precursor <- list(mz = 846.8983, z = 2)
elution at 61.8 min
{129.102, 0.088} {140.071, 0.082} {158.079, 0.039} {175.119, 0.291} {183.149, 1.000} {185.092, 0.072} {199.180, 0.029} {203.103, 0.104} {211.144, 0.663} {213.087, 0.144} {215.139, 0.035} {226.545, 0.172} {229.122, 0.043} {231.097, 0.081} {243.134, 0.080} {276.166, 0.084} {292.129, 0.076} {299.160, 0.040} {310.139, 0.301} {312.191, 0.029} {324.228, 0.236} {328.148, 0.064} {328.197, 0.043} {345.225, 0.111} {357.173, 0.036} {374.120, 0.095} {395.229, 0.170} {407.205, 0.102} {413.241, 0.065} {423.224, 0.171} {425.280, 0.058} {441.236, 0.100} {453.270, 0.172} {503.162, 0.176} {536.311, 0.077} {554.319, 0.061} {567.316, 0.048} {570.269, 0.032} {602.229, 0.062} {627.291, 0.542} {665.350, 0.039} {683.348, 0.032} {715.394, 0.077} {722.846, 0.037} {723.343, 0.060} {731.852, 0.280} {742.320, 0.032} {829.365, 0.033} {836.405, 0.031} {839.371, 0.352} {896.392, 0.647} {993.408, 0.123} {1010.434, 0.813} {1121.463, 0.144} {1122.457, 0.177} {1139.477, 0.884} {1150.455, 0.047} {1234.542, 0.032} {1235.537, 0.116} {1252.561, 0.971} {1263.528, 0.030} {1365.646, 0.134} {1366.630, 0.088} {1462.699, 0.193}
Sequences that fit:
  ETPILENGPDGYMTR 99%
PTMs: none
Molecular formula: C72H113N19O26S
Precursor error: -0.3 ppm
Backbone bonds with an ion: 13 of 14
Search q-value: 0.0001
From protein: Pyroglutamyl-peptidase I (Ferpe_1124, H9UCI2)
Order not fixed by the main ion series: E1-T2
Peak identities:
mz,ion
175.12,y1+
183.15,PI-CO internal
203.10,a2+
211.14,PI internal
213.09,b2-H2O+
215.14,LE-CO internal
231.10,b2+
243.13,LE internal
276.17,y2+
310.14,b3-H2O+
312.19,TPI internal
324.23,PIL internal
328.15,b3+
357.17,LEN internal
407.21,y3+
413.24,a4+
423.22,b4-H2O+
441.24,b4+
453.27,PILE internal
536.31,b5-H2O+
554.32,b5+
567.32,PILEN internal
570.27,y4+
627.29,y5+
665.35,b6-H2O+
722.85,y13-H2O++
723.34,y13-NH3++
731.85,y13++
742.32,y6+
839.37,y7+
896.39,y8+
993.41,y9-NH3+
1010.43,y9+
1121.46,y10-H2O+
1122.46,y10-NH3+
1139.48,y10+
1234.54,y11-H2O+
1235.54,y11-NH3+
1252.56,y11+
1365.65,y12+
1462.70,y13+

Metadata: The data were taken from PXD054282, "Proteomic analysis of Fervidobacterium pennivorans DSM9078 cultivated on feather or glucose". This sample is of Fervidobacterium pennivorans DSM 9078 origin. Recorded for this sample: strain: DSM 9078; genome: CP003260. Protease: trypsin. Acquired on Orbitrap Exploris 480.